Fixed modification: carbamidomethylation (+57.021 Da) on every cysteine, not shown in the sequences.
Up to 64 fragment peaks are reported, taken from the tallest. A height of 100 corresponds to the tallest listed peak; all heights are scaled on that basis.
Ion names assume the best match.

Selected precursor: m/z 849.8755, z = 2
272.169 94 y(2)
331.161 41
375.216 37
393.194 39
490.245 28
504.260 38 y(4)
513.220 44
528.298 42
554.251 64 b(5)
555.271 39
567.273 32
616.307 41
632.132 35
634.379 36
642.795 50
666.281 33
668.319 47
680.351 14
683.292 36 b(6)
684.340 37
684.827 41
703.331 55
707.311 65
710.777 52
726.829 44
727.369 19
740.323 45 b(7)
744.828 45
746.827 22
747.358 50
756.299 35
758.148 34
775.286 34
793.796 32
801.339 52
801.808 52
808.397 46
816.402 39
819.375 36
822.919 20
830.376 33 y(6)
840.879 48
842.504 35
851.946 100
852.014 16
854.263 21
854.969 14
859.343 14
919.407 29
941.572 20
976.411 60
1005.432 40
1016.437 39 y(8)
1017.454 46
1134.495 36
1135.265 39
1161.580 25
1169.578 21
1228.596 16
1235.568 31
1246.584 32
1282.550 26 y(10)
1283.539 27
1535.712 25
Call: SSLEHEGEYYMTPR
Confidence: 99%
Next best: none
PTMs: none; Chemical formula: C73H107N19O26S; Monoisotopic mass: 1697.7355 Da; Matched intensity: 15%; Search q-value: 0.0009; From protein: Calcium uptake protein 2, mitochondrial (MICU2, Q8IYU8); Protein positions: 94-107; Protein's organism: Homo sapiens; Neutral mass: 1697.736 Da

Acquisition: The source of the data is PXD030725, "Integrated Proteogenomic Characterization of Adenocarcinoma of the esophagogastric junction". Sample organism: Homo sapiens. Tissue ground under liquid nitrogen, lysed, TCA precipitated, trypsin digested; phosphopeptides enriched by IMAC; nanoElute reversed-phase gradient, timsTOF Pro in PASEF mode. Recorded for this sample: material: esophagogastric junction tissue. Digestion enzyme: trypsin.